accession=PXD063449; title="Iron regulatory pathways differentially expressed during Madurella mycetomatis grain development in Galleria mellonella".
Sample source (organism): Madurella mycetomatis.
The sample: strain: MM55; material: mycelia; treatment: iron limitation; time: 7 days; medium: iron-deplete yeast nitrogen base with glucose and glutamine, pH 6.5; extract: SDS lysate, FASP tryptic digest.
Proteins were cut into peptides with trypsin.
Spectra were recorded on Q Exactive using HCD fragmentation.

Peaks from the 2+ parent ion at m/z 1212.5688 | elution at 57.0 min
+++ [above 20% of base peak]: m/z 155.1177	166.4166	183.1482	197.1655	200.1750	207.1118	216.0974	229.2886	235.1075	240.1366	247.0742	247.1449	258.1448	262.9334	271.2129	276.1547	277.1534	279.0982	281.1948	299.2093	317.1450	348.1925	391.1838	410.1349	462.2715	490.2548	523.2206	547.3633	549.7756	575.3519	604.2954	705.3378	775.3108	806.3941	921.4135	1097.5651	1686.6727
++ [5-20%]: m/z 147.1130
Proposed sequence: KVAYLYDMIDYQDTTNVDEK [firm, 99%]
Modifications: none
Chemical formula: C107H162N24O38S
Calculated monoisotopic mass: 2423.1203 Da
Error: +1.2 ppm
Protein's organism: Madurella mycetomatis
Order not fixed by the main ion series: K1-A3, Y6-I9, D10-Q12
Explained peaks: 391.1838 y3; 276.1547 y2; 604.2954 y5; 348.1925 internal AYL; 235.1075 internal AY; 806.3941 y7; 258.1448 y2-H2O; 575.3519 b5; 547.3633 a5; 705.3378 y6; 299.2093 b3; 1097.5651 b9; 490.2548 y4; 462.2715 b4; 279.0982 internal YD; 523.2206 internal LYDM; 921.4135 y8; 281.1948 b3-H2O; 277.1534 internal YL; 207.1118 internal AY-CO; 317.1450 internal TTN; 247.0742 internal DM; 271.2129 a3; 200.1750 a2; 216.0974 internal TN; 147.1130 y1